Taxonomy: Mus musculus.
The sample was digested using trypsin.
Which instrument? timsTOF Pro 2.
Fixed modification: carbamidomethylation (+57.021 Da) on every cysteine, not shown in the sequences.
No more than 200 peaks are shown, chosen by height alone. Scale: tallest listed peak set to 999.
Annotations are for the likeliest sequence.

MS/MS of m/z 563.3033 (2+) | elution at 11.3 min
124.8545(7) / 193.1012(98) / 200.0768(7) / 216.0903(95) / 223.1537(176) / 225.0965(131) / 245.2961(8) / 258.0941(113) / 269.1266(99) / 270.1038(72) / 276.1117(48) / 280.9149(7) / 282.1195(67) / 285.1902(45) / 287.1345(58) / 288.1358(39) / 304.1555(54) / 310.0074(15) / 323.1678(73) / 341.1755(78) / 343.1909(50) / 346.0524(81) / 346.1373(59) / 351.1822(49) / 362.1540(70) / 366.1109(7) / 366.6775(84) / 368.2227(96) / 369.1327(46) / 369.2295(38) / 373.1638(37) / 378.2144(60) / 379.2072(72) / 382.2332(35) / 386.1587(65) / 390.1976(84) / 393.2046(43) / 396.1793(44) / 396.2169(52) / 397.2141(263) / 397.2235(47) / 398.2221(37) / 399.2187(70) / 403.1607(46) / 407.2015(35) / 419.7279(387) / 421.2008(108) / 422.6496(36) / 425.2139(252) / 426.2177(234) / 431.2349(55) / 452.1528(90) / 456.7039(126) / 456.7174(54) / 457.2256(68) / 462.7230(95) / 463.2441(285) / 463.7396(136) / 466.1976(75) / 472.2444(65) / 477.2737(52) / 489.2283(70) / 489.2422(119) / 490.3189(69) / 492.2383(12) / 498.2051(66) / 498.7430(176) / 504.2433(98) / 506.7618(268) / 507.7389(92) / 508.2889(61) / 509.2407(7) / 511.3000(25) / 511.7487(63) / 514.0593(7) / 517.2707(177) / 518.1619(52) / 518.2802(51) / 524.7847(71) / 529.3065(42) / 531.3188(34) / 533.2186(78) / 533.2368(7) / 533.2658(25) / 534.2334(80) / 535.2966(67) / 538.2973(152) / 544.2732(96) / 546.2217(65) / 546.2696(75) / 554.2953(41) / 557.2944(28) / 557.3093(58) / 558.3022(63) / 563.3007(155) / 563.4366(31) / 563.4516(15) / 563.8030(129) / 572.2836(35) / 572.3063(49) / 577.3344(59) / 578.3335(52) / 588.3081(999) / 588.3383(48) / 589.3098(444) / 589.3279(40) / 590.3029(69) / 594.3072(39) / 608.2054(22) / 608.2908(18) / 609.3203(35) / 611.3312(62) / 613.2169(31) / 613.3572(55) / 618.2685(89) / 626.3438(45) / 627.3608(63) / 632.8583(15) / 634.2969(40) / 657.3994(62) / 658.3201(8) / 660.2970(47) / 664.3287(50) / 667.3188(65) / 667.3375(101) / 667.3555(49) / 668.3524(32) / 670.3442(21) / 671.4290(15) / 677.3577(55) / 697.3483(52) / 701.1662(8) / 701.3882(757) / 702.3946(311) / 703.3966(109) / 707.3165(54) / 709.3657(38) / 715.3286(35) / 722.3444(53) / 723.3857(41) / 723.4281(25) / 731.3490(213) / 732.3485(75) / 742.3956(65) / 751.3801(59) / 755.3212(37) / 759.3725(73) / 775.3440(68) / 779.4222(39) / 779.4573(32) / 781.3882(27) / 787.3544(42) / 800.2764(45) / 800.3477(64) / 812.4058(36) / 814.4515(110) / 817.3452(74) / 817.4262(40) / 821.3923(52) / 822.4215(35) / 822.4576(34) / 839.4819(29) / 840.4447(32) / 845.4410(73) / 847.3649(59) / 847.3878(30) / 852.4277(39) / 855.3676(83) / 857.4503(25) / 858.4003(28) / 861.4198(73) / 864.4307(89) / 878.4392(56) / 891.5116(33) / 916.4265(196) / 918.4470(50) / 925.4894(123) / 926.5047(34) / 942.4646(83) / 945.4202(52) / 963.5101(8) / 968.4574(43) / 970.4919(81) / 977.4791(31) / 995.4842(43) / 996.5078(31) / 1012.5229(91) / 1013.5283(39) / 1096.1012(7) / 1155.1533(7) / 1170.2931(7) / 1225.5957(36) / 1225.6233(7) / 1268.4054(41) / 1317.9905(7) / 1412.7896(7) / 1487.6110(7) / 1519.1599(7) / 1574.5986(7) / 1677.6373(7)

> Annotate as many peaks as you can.
304.1555 is y2 +ER | 517.2707 is y4 +NV | 588.3081 is y5 +A | 701.3882 is y6 +I | 419.7279 is y7^2 +H | 925.4894 is y8 +S | 463.2441 is y8^2 | 1012.5229 is y9 +S | 506.7618 is y9^2 | 425.2139 is b4 | 538.2973 is b5 +I | 723.3857 is b7 +AN | 287.1345 is y2-NH3 | 995.4842 is y9-NH3 | 407.2015 is b4-H2O | 554.2953 is precursor-H2O^2 | 563.3007 is precursor^2 | 563.8030 is precursor^2 isotope | 589.3098 is y5 isotope | 702.3946 is y6 isotope | 703.3966 is y6 2nd isotope | 1013.5283 is y9 isotope

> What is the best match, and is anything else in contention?
1) LSSHIANVER: 0.99

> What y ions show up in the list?
y2, y4, y5, y6, y7, y8 and y9.

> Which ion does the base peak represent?
m/z 588.3081 is due to y5, that is, the last 5 residues (ANVER), charge 1+.

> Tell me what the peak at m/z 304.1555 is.
At m/z 304.1555 the ion is y2, which denotes the last 2 residues (ER), charge 1+.

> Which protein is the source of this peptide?
Gelsolin (Gsn, P13020), residues 408 to 417 (other genes whose proteins hold it: 1).